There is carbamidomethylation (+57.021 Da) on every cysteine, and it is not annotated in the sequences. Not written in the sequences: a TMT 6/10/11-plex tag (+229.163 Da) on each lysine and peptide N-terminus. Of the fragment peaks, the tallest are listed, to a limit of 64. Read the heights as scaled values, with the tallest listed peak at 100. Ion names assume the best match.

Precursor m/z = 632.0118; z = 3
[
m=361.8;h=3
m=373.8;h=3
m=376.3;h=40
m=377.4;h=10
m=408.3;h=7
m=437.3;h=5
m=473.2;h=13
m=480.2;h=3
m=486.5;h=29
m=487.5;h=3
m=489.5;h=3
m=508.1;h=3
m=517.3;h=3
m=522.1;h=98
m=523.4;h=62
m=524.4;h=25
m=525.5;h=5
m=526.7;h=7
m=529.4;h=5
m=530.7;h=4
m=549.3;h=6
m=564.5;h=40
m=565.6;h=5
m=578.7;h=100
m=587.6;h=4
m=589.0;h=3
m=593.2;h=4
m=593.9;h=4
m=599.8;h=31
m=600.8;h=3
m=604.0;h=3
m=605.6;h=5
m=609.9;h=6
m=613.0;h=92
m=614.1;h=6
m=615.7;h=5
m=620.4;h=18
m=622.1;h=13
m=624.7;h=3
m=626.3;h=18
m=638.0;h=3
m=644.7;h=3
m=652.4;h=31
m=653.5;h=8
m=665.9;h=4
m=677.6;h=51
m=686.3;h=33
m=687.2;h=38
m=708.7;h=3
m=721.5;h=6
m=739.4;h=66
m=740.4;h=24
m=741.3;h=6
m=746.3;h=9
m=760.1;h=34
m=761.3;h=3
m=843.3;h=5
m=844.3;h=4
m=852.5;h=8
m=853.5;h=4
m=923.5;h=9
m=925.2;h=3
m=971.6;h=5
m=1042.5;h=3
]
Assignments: 578.7: b8++ | 522.1: b7++ | 613.0: b9-H2O++ | 739.4: y4 | 523.4: y2 | 376.3: y1 | 760.1: b11++ | 686.3: b10++ | 599.8: precursor-H3PO4+++ | 652.4: y3 | 486.5: b6++ | 524.4: y2 iso1 | 740.4: y4 iso1 | 626.3: precursor-H2O+++ | 473.2: b7-H3PO4++ | 622.1: b9++ | 377.4: y1 iso1 | 923.5: y6 | 653.5: y3 iso1 | 852.5: y5 | 549.3: b3-H3PO4 | 971.6: b6 | 437.3: b6-H3PO4++ | 843.3: b5 | 529.4: b8-H3PO4++ | 853.5: y5 iso1 | 1042.5: b7
What it could be:
1. HIS(+79.97)PVQALSEFK (confidence 0.99)
Modifications: phosphorylation on S3
Molecular formula: C78[13C]8H139N18[15N]2O25P
Theoretical neutral mass: 1893.0167 Da
Species: Mus musculus
Neutral mass: 1893.014 Da
Residues whose order the peaks leave open: H1-V5

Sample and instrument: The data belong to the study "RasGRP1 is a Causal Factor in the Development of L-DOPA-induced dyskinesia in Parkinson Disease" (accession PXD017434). The sample originates from Mus musculus. Digestion: trypsin. Fragment spectra were generated by CID and measured on Orbitrap Fusion. Expect fragment mass errors of up to 0.5 m/z.